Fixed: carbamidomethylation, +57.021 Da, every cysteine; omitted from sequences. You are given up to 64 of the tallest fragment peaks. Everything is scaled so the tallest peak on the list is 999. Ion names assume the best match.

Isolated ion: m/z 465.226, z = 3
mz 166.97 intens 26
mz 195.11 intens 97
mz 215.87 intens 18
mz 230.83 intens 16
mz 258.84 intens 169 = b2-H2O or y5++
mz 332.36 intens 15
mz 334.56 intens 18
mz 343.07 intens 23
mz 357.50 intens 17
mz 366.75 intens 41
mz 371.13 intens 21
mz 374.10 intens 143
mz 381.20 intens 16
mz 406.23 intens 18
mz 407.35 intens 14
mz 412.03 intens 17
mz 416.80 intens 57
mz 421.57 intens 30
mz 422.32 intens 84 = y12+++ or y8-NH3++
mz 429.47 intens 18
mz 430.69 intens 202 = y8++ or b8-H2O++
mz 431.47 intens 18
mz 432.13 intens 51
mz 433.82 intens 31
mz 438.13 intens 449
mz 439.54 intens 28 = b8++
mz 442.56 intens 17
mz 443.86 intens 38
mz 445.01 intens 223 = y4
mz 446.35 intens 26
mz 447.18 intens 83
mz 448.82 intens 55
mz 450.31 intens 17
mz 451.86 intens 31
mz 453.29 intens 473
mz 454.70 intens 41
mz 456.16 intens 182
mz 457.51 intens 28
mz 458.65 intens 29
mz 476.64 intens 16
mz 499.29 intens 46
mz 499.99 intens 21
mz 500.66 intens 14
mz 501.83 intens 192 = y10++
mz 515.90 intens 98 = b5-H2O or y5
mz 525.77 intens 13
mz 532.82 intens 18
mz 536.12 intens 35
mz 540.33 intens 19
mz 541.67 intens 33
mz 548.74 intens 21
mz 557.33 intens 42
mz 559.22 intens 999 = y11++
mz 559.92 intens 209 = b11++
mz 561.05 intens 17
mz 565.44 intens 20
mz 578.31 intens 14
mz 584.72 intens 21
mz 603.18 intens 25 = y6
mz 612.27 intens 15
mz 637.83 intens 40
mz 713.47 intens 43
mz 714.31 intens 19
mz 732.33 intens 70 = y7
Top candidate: EM(+15.99)DAAQESALGKK
Certainty: 99%
Modifications: oxidation on M2; Elemental formula: C56H96N16O23S; Intensity explained: 47%; Backbone bonds with an ion: 7 of 12; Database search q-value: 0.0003; Protein's organism: Akkermansia muciniphila; Neutral mass: 1392.656 Da; Order taken from the database: E1-M2, A4-Q6, L10-G11

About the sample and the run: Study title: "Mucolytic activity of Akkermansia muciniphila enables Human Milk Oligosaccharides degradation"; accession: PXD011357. The sample was taken from Akkermansia muciniphila ATCC BAA-835. Sample details: strain: Muc T (ATCC BAA-835); material: cells; genotype: wild type; medium: basal medium with 0.5% purified mucin; time: 15 h. Proteins were proteolysed with trypsin. Recorded with CID fragmentation (instrument: LTQ Orbitrap). Fragment m/z values are accurate only to about 0.5.